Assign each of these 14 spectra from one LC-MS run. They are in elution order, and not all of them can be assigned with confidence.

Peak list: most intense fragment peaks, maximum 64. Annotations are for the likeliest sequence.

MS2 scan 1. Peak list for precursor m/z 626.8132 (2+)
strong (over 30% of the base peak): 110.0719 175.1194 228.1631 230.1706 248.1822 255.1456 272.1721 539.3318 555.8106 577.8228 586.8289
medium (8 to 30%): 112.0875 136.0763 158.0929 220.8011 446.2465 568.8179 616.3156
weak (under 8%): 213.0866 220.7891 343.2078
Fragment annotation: 175.1194 [y1], 272.1721 [y2], 343.2078 [y3], 539.3318 [y5], 446.2465 [b2], 158.0929 [y1-NH3], 255.1456 [y2-NH3], 616.3156 [b4-H3PO4], 577.8228 [precursor-H3PO4++], 112.0875 [immonium R-NH3], 230.1706 [tag ion]
Match: (+229.16)-SETS(+79.97)PVAPR (confidence 0.85); else (+229.16)-SET(+79.97)SPVAPR (confidence 0.10)
The peaks do not settle the modification site.
Modified residues: a TMT 6/10/11-plex tag on the N-terminus and phosphorylation on S4 | Bonds covered: 5 of 8 | Neutral mass: 1251.612 Da

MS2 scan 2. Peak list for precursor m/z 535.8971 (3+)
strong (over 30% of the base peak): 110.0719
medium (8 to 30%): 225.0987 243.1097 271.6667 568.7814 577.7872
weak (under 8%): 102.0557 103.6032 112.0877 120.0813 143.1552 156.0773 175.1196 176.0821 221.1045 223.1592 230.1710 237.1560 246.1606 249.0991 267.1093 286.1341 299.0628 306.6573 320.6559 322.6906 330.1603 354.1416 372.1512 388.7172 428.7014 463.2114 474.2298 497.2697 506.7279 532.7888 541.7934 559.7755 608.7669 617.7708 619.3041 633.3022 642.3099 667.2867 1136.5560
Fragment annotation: 243.1097 [y2], 372.1512 [y3], 237.1560 [b2++], 320.6559 [b3++], 617.7708 [b9++], 225.0987 [y2-H2O], 354.1416 [y3-H2O], 271.6667 [b3-H3PO4++], 388.7172 [b5-H3PO4++], 428.7014 [b5-H2O++], 1136.5560 [b9-H3PO4], 568.7814 [b9-H3PO4++], 608.7669 [b9-H2O++], 633.3022 [b10-H3PO4++], 249.0991 [int EH-H2O], 267.1093 [int EH], 102.0557 [immonium E], 110.0719 [immonium H], 112.0877 [immonium R-NH3], 120.0813 [immonium F], 230.1710 [tag ion]
Match: (+229.16)-SRS(+79.97)FSSSADEHS (confidence 0.75); else (+229.16)-S(+79.97)RSFSSSADEHS (confidence 0.10)
The peaks do not settle the modification site.
Neutral mass: 1604.669 Da

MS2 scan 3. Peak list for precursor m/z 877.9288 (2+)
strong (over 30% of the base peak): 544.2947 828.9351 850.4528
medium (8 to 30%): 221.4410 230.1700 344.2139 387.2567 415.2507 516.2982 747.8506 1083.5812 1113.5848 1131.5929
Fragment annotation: 850.4528 [y8], 344.2139 [b1], 415.2507 [b2], 544.2947 [b3], 1113.5848 [y11-H3PO4], 387.2567 [a2], 516.2982 [a3], 828.9351 [precursor-H3PO4++], 230.1700 [tag ion]
Match: (+229.16)-NAEPPS(+79.97)PTPAAHTR (confidence 0.90)
Modified residues: a TMT 6/10/11-plex tag on the N-terminus and phosphorylation on S6 | Bonds covered: 4 of 13 | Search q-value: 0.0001 | Neutral mass: 1753.843 Da

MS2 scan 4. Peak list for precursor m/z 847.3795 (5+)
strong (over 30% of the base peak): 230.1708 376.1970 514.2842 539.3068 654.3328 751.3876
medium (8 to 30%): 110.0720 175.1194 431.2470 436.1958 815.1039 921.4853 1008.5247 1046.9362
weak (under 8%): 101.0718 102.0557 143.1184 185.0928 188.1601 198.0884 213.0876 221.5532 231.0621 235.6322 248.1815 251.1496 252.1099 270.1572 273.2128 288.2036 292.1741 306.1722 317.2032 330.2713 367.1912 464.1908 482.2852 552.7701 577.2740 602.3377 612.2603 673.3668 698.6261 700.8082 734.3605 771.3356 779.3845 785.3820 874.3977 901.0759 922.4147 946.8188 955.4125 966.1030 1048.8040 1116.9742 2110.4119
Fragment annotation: 175.1194 [y1], 288.2036 [y2], 482.2852 [y4], 539.3068 [y5], 270.1572 [y5++], 654.3328 [y6], 751.3876 [y7], 376.1970 [y7++], 921.4853 [y9], 1008.5247 [y10], 317.2032 [b1], 431.2470 [b2], 612.2603 [b3], 734.3605 [y7-NH3], 367.1912 [y7-H2O++], 514.2842 [b3-H3PO4], 874.3977 [b12-H3PO4++], 1046.9362 [b15-H3PO4++], 185.0928 [int PD-CO], 213.0876 [int PD], 231.0621 [int DD], 251.1496 [int HI], 252.1099 [int GGH], 464.1908 [int PDGGH], 577.2740 [int PDGGHI], 602.3377 [int DEK(+229.16)], 101.0718 [immonium Q], 102.0557 [immonium E], 110.0720 [immonium H], 230.1708 [tag ion]
Match: (+229.16)-SNT(+79.97)PM(+15.99)GDK(+229.16)DDDDDDDADEK(+229.16)M(+15.99)QSSGIPDGGHIR (confidence 0.90)
Modified residues: a TMT 6/10/11-plex tag on the N-terminus, phosphorylation on T3, oxidation on M5, a TMT 6/10/11-plex tag on K8, a TMT 6/10/11-plex tag on K19 and oxidation on M20 | Bonds covered: 11 of 31 | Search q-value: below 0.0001 | Neutral mass: 4231.861 Da

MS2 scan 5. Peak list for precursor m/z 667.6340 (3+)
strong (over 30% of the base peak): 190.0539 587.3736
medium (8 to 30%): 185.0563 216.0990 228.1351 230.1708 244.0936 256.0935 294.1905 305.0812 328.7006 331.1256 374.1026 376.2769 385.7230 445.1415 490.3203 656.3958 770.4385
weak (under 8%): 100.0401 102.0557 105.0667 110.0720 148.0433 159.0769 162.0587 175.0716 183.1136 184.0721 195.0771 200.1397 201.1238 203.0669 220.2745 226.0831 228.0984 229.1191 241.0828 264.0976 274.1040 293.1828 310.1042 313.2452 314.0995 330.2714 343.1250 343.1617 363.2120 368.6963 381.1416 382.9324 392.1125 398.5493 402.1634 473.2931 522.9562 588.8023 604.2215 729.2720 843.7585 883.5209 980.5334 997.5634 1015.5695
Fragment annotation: 376.2769 [y1], 490.3203 [y2], 587.3736 [y3], 294.1905 [y3++], 190.0539 [b1], 305.0812 [b2], 392.1125 [b3], 473.2931 [y2-NH3], 656.3958 [y4-H3PO4], 328.7006 [y4-H3PO4++], 770.4385 [y5-H3PO4], 385.7230 [y5-H3PO4++], 883.5209 [y6-H3PO4], 997.5634 [y7-H3PO4], 241.0828 [b2-CH4SO], 374.1026 [b3-H2O], 445.1415 [b4-H2O], 729.2720 [b7-CH4SO], 162.0587 [a1], 159.0769 [int SA], 175.0716 [int DS-CO], 185.0563 [int DS-H2O], 200.1397 [int IN-CO], 201.1238 [int DI-CO], 203.0669 [int DS], 216.0990 [int SQ], 228.1351 [int IN], 229.1191 [int DI], 244.0936 [int QD], 256.0935 [int DSA-H2O], 274.1040 [int DSA], 331.1256 [int SQD], 343.1617 [int DIN], 402.1634 [int ASQD], 230.1708 [tag ion]
Match: (+42.01)-M(+15.99)DSASQDINLNS(+79.97)PNK(+229.16) (confidence 0.99)
Modified residues: acetylation on the N-terminus, oxidation on M1, phosphorylation on S12 and a TMT 6/10/11-plex tag on K15 | Bonds covered: 6 of 14 | Neutral mass: 1999.880 Da

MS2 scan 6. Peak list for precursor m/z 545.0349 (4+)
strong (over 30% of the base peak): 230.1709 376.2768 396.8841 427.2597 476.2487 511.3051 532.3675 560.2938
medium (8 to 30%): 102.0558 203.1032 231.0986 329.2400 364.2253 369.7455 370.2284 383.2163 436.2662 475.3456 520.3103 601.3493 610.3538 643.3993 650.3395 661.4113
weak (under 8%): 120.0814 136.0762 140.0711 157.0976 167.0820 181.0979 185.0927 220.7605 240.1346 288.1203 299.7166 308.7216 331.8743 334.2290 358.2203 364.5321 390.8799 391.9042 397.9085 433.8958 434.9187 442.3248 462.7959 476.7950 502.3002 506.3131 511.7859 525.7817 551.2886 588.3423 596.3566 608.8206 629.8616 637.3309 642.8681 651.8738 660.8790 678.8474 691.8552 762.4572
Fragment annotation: 376.2768 [y1], 475.3456 [y2], 532.3675 [y3], 661.4113 [y4], 762.4572 [y5], 329.2400 [b1], 442.3248 [b2], 299.7166 [b3++], 383.2163 [b4++], 476.2487 [b6++], 525.7817 [b7++], 643.3993 [y4-H2O], 334.2290 [b4-H3PO4++], 369.7455 [b5-H3PO4++], 427.2597 [b6-H3PO4++], 476.7950 [b7-H3PO4++], 560.2938 [b8-H3PO4++], 608.8206 [b9-H3PO4++], 157.0976 [int GV], 185.0927 [int TT-H2O], 203.1032 [int TT], 231.0986 [int TE], 288.1203 [int TEG], 102.0558 [immonium E], 230.1709 [tag ion]
Match: (+229.16)-VIRS(+79.97)ADVS(+79.97)PTTEGVK(+229.16) (confidence 0.98)
Modified residues: a TMT 6/10/11-plex tag on the N-terminus, phosphorylation on S4, phosphorylation on S8 and a TMT 6/10/11-plex tag on K15 | Bonds covered: 11 of 14 | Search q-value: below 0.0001 | Neutral mass: 2176.110 Da

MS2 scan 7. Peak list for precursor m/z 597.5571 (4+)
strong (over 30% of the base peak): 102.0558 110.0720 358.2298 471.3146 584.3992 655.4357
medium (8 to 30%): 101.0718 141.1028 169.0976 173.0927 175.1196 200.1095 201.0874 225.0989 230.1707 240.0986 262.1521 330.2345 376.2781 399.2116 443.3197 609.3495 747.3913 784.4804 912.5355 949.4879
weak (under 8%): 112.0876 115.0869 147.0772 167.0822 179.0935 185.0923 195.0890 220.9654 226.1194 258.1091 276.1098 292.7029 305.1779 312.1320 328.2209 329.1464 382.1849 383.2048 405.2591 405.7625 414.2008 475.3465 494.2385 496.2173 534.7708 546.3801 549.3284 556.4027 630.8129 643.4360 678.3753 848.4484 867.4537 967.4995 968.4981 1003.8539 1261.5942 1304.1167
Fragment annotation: 175.1196 [y1], 262.1521 [y2], 399.2116 [y3], 200.1095 [y3++], 609.3495 [y5], 305.1779 [y5++], 358.2298 [b1], 471.3146 [b2], 584.3992 [b3], 655.4357 [b4], 784.4804 [b5], 912.5355 [b6], 382.1849 [y3-NH3], 678.3753 [y6-H3PO4], 383.2048 [y7-H3PO4++], 967.4995 [y9-H3PO4], 330.2345 [a1], 443.3197 [a2], 556.4027 [a3], 173.0927 [int AE-CO], 201.0874 [int AE], 225.0989 [int SH], 240.0986 [int EQ-H2O], 258.1091 [int EQ], 312.1320 [int SSH], 329.1464 [int AEQ], 101.0718 [immonium Q], 102.0558 [immonium E], 110.0720 [immonium H], 112.0876 [immonium R-NH3], 230.1707 [tag ion], 968.4981 [y9-H3PO4 M+1]
Match: (+229.16)-QLLAEQVSSHTTSS(+79.97)PLHSR (confidence 0.90); else (+229.16)-QLLAEQVSSHTTS(+79.97)SPLHSR (confidence 0.10)
The peaks do not settle the modification site.
Modified residues: a TMT 6/10/11-plex tag on the N-terminus and phosphorylation on S14 | Bonds covered: 10 of 18 | Neutral mass: 2386.199 Da

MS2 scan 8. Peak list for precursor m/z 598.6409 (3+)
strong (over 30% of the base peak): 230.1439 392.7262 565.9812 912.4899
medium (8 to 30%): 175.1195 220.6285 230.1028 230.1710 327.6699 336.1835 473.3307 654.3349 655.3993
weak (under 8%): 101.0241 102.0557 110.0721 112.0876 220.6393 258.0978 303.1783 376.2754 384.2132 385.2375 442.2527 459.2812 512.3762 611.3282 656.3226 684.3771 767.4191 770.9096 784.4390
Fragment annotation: 175.1195 [y1], 459.2812 [b3], 784.4390 [b6], 912.4899 [y8-H3PO4], 565.9812 [precursor-H3PO4+++], 112.0876 [immonium R-NH3], 230.1710 [tag ion]
Match: (+229.16)-ASAPDLVPLDLS(+79.97)MR (confidence 0.60)
Neutral mass: 1792.901 Da

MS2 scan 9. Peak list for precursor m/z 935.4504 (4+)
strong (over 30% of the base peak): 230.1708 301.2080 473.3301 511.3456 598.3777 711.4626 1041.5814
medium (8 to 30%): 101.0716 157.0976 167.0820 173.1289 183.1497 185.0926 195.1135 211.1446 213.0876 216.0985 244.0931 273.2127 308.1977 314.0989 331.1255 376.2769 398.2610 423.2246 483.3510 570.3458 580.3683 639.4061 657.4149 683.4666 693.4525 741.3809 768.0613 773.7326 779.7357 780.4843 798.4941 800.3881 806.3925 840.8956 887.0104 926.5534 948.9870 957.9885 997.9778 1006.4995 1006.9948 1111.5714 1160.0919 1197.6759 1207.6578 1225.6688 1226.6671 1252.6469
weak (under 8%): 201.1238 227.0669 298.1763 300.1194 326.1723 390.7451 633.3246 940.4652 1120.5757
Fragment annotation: 376.2769 [y1], 473.3301 [y2], 657.4149 [y4], 301.2080 [b1], 398.2610 [b2], 511.3456 [b3], 598.3777 [b4], 711.4626 [b5], 798.4941 [b6], 926.5534 [b7], 1041.5814 [b8], 639.4061 [y4-H2O], 957.9885 [y16-H3PO4++], 997.9778 [y16-H2O++], 580.3683 [b4-H2O], 693.4525 [b5-H2O], 780.4843 [b6-H2O], 1207.6578 [b10-H3PO4], 273.2127 [a1], 483.3510 [a3], 683.4666 [a5], 157.0976 [int PS-CO], 167.0820 [int PS-H2O], 173.1289 [int IS-CO], 183.1497 [int PI-CO], 185.0926 [int PS], 195.1135 [int PP], 201.1238 [int IS], 211.1446 [int PI], 213.0876 [int DP], 216.0985 [int SQ], 244.0931 [int QD], 298.1763 [int PIS], 308.1977 [int PPL], 331.1255 [int SQD], 101.0716 [immonium Q], 230.1708 [tag ion]
Match: (+229.16)-APISLSQDPS(+79.97)PPLNGSTTSC(+57.02)GPDRRT(+79.97)PSPK(+229.16) (confidence 0.15); else (+229.16)-APISLSQDPSPPLNGSTTSC(+57.02)GPDRRT(+79.97)PS(+79.97)PK(+229.16) (confidence 0.10); else (+229.16)-APISLSQDPSPPLNGSTTS(+79.97)C(+57.02)GPDRRT(+79.97)PSPK(+229.16) (confidence 0.10); else (+229.16)-APISLSQDPSPPLNGS(+79.97)TTSC(+57.02)GPDRRT(+79.97)PSPK(+229.16) (confidence 0.05)
The peaks do not settle the modification site.
Neutral mass: 3737.772 Da

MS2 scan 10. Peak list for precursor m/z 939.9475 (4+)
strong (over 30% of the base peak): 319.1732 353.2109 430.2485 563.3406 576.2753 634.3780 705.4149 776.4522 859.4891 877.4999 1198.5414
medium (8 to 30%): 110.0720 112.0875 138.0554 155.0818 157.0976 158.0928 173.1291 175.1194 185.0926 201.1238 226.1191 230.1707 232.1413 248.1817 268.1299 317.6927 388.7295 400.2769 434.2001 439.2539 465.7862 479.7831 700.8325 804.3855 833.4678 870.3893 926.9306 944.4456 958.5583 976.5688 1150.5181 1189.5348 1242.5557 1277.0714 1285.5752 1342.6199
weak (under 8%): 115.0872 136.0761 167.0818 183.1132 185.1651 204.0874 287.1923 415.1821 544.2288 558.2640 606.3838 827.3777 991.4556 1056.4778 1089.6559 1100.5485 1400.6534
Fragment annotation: 175.1194 [y1], 232.1413 [y2], 319.1732 [y3], 434.2001 [y4], 576.2753 [y6], 804.3855 [y8], 287.1923 [b1], 400.2769 [b2], 563.3406 [b3], 634.3780 [b4], 705.4149 [b5], 776.4522 [b6], 877.4999 [b7], 976.5688 [b8], 1089.6559 [b9], 158.0928 [y1-NH3], 558.2640 [y6-H2O], 944.4456 [y10-H3PO4], 1100.5485 [y11-H3PO4], 1400.6534 [y14-H3PO4], 700.8325 [y14-H3PO4++], 870.3893 [y17-H3PO4++], 926.9306 [y18-H3PO4++], 991.4556 [y19-H3PO4++], 1285.5752 [y25-H3PO4++], 859.4891 [b7-H2O], 958.5583 [b8-H2O], 606.3838 [a4], 157.0976 [int SP-CO], 167.0818 [int SP-H2O], 173.1291 [int TV-CO], 183.1132 [int TV-H2O], 185.0926 [int SP], 201.1238 [int TV], 415.1821 [int PSTE], 544.2288 [int PSTEE], 110.0720 [immonium H], 112.0875 [immonium R-NH3], 136.0761 [immonium Y], 230.1707 [tag ion]
Match: (+229.16)-GLYAAATVISSPSTEELSHDQGDRAS(+79.97)LDAADSGR (confidence 0.98)
Modified residues: a TMT 6/10/11-plex tag on the N-terminus and phosphorylation on S26 | Bonds covered: 15 of 33 | Neutral mass: 3755.761 Da

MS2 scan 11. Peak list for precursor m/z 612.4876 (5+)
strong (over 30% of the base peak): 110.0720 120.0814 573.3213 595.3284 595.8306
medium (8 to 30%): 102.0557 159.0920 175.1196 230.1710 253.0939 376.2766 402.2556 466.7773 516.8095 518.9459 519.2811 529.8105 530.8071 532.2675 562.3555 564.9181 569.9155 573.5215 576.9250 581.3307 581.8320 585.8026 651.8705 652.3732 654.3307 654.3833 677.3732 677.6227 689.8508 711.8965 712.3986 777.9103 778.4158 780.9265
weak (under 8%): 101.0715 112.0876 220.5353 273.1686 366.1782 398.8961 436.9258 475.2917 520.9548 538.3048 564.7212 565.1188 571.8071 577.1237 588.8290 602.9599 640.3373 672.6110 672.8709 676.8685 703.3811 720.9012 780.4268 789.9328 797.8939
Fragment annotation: 376.2766 [y1], 562.3555 [y2], 585.8026 [b8++], 654.3307 [b9++], 689.8508 [b10++], 273.1686 [y2-NH3++], 797.8939 [b12-H3PO4++], 101.0715 [immonium Q], 102.0557 [immonium E], 110.0720 [immonium H], 112.0876 [immonium R-NH3], 120.0814 [immonium F], 159.0920 [immonium W], 230.1710 [tag ion]
Match: (+229.16)-DLQRPDSEHAFS(+79.97)PDSENFDWK(+229.16) (confidence 0.85)
Modified residues: a TMT 6/10/11-plex tag on the N-terminus, phosphorylation on S12 and a TMT 6/10/11-plex tag on K21 | Bonds covered: 5 of 20 | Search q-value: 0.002 | Neutral mass: 3057.402 Da

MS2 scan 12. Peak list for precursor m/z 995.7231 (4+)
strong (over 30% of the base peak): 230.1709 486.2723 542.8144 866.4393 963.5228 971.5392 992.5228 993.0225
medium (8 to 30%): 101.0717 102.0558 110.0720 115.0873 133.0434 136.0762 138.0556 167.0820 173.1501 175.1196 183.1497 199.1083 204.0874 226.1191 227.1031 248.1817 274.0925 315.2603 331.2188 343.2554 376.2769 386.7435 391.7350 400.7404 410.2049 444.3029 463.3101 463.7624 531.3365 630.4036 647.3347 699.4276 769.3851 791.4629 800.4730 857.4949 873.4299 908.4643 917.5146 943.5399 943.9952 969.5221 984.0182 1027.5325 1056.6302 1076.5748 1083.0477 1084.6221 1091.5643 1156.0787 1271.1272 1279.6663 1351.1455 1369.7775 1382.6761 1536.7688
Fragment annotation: 175.1196 [y1], 769.3851 [y6], 866.4393 [y7], 1076.5748 [y9], 1536.7688 [y13], 943.9952 [y16++], 992.5228 [y17++], 343.2554 [b1], 444.3029 [b2], 531.3365 [b3], 630.4036 [b4], 647.3347 [y11-NH3++], 699.4276 [b5-H3PO4], 800.4730 [b6-H3PO4], 857.4949 [b7-H3PO4], 971.5392 [b8-H3PO4], 1084.6221 [b9-H3PO4], 315.2603 [a1], 101.0717 [immonium Q], 102.0558 [immonium E], 133.0434 [immonium C(cam)], 136.0762 [immonium Y], 230.1709 [tag ion], 993.0225 [y17++ M+1]
Match: (+229.16)-ITSVS(+79.97)TGNLC(+57.02)TEEQS(+79.97)PPPRPEAYPIPTQTYTR (confidence 0.70); else (+229.16)-ITSVST(+79.97)GNLC(+57.02)TEEQS(+79.97)PPPRPEAYPIPTQTYTR (confidence 0.15); else (+229.16)-ITSVS(+79.97)TGNLC(+57.02)T(+79.97)EEQSPPPRPEAYPIPTQTYTR (confidence 0.10)
The peaks do not settle the modification site.
Neutral mass: 3978.863 Da

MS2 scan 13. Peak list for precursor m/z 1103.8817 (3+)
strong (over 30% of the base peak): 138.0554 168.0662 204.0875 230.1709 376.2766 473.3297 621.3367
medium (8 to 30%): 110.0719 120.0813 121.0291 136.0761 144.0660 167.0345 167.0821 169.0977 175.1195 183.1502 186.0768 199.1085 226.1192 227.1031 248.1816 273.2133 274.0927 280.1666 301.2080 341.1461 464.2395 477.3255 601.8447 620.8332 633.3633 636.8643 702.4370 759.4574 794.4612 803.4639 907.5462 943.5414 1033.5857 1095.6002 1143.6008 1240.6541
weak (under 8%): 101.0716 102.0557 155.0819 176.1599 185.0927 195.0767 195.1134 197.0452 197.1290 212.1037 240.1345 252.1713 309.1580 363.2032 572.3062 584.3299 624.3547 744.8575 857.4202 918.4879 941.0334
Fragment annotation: 376.2766 [y1], 477.3255 [y2], 702.4370 [y4], 759.4574 [y5], 943.5414 [y7], 301.2080 [b1], 624.3547 [b4], 794.4612 [b6], 907.5462 [b7], 1033.5857 [b9-H3PO4], 273.2133 [a1], 101.0716 [immonium Q], 102.0557 [immonium E], 230.1709 [tag ion]
Match: (+229.16)-APPEGLLGS(+79.97)PAAASGESALLTS(+79.97)PSGPQTK(+229.16) (confidence 0.50); else (+229.16)-APPEGLLGS(+79.97)PAAAS(+79.97)GESALLTSPSGPQTK(+229.16) (confidence 0.15); else (+229.16)-APPEGLLGS(+79.97)PAAASGES(+79.97)ALLTSPSGPQTK(+229.16) (confidence 0.10); else (+229.16)-APPEGLLGS(+79.97)PAAASGESALLT(+79.97)SPSGPQTK(+229.16) (confidence 0.10)
The peaks do not settle the modification site.
Neutral mass: 3308.623 Da

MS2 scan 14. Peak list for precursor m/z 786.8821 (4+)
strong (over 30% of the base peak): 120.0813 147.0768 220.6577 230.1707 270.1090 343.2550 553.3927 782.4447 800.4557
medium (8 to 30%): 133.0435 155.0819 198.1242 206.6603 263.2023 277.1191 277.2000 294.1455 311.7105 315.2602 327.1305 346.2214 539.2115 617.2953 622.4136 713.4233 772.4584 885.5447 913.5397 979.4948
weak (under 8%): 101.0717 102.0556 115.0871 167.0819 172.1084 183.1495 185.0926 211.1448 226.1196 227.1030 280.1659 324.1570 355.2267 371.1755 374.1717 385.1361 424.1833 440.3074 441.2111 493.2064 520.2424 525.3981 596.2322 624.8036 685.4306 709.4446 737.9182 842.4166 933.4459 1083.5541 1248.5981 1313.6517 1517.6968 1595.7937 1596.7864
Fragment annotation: 147.0768 [y1], 294.1455 [y2], 520.2424 [y4], 617.2953 [y5], 343.2550 [b1], 440.3074 [b2], 553.3927 [b3], 713.4233 [b4], 800.4557 [b5], 913.5397 [b6], 277.1191 [y2-NH3], 842.4166 [y7-H3PO4], 1083.5541 [y9-H3PO4], 1313.6517 [y11-H3PO4], 1595.7937 [y14-H3PO4], 782.4447 [b5-H2O], 315.2602 [a1], 525.3981 [a3], 685.4306 [a4], 772.4584 [a5], 885.5447 [a6], 155.0819 [int PG], 183.1495 [int PL-CO], 198.1242 [int PQ-CO], 211.1448 [int PL], 226.1196 [int PQ], 227.1030 [int PE], 270.1090 [int PGD], 324.1570 [int PPE], 327.1305 [int GDPG], 371.1755 [int PLC(+57.02)], 374.1717 [int PEF], 385.1361 [int DPGD], 424.1833 [int PGDPG], 539.2115 [int PGDPGD], 101.0717 [immonium Q], 102.0556 [immonium E], 120.0813 [immonium F], 133.0435 [immonium C(cam)], 230.1707 [tag ion], 1596.7864 [y14-H3PO4 M+1]
Match: (+229.16)-LPLC(+57.02)SLPGDPGDGPQTELQRS(+79.97)PPEFQ (confidence 0.98)
Modified residues: a TMT 6/10/11-plex tag on the N-terminus, carbamidomethylation on C4 and phosphorylation on S21 | Bonds covered: 10 of 25 | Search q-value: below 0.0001 | Neutral mass: 3143.499 Da

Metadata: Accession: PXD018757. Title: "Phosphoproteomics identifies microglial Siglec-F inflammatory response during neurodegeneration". Sample source (organism): Mus musculus. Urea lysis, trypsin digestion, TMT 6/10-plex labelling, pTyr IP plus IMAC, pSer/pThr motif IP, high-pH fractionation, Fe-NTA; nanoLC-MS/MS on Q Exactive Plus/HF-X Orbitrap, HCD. The sample: method: TMT labelled, phosphopeptide enrichment, LC-MS/MS. The peptides result from digestion with trypsin. Fragment ions were generated by HCD.